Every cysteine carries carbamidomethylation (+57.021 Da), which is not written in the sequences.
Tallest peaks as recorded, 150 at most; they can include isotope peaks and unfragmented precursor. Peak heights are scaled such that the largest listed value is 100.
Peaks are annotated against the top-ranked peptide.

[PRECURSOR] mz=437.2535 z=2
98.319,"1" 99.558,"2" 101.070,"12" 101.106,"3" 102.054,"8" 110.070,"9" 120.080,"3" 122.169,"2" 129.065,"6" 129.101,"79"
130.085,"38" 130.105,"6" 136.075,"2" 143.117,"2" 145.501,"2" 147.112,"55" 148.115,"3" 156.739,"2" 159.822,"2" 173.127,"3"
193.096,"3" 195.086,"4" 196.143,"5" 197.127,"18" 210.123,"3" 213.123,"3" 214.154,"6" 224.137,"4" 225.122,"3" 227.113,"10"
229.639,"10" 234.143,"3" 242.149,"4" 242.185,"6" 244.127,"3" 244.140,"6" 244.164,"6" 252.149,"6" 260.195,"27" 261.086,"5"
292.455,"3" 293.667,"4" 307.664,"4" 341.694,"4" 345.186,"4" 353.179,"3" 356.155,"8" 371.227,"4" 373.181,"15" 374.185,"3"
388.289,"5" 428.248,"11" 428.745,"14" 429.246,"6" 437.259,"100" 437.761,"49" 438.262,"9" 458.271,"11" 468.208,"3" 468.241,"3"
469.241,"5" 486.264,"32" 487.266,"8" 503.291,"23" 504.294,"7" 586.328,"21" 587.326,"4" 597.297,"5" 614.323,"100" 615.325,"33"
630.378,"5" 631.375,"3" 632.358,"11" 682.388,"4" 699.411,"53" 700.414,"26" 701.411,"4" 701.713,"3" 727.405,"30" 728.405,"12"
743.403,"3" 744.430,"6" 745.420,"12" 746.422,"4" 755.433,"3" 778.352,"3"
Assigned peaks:
* 147.112 = y1
* 260.195 = y2
* 388.289 = y3
* 632.358 = y5
* 242.149 = b2
* 614.323 = b5
* 307.664 = b5^2+
* 727.405 = b6
* 129.101 = y1-18
* 130.085 = y1-17
* 242.185 = y2-18
* 224.137 = b2-18
* 225.122 = b2-17
* 353.179 = b3-18
* 468.208 = b4-18
* 597.297 = b5-17
* 101.070 = a1
* 214.154 = a2
* 428.248 = parent-18^2+
* 428.745 = parent-17^2+
* 244.127 = int DK
* 101.106 = imm(K)
* 102.054 = imm(E)
* 130.105 = y1-18 13C
* 148.115 = y1 13C
* 429.246 = parent-17^2+ 13C
* 615.325 = b5 13C
* 728.405 = b6 13C
Ranking:
1. QLEDKLK [60%]
2. another sequence or form [40%]
Measured neutral mass: 872.492 Da

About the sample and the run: The sample under study is from Flavobacterium johnsoniae UW101. Digest: trypsin. The data come from Orbitrap Fusion Lumos.